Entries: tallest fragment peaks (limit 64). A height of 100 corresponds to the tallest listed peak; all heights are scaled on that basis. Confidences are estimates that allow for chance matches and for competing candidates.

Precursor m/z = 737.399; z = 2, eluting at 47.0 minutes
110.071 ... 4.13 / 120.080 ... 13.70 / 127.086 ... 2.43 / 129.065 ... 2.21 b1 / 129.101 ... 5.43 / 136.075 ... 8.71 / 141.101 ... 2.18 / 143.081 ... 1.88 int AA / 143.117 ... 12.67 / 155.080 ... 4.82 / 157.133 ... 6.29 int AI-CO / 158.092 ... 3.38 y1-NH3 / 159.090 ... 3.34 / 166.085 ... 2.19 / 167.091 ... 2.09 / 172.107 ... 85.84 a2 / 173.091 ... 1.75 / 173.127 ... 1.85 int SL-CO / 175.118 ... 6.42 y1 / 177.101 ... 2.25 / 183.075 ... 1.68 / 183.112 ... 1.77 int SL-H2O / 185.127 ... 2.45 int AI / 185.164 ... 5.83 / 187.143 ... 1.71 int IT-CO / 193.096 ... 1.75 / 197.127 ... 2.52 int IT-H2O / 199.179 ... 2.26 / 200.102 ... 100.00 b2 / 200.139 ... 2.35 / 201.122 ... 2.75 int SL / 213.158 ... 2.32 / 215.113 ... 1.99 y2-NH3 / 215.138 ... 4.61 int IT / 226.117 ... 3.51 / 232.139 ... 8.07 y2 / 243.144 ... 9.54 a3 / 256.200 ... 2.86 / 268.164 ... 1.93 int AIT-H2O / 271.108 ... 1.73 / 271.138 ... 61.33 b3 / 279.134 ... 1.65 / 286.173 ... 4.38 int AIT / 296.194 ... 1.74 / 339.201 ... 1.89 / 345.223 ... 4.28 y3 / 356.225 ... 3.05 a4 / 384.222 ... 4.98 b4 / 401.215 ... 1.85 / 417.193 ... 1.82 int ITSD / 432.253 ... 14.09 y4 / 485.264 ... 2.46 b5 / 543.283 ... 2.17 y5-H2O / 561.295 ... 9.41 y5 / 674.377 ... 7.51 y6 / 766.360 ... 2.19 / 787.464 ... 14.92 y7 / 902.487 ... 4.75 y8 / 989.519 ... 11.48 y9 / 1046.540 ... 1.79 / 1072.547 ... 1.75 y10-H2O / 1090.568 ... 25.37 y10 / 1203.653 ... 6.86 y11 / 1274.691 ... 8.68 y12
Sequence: [Carbamidomethyl]-AAAITSDLLESLGR (good)
Molecular formula: C62H108N18O23; Matched intensity: 81%; Order not fixed by the main ion series: none

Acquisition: Recorded for this sample: genotype: wild type. Enzyme used for proteolysis: trypsin. The spectra were recorded with HCD fragmentation.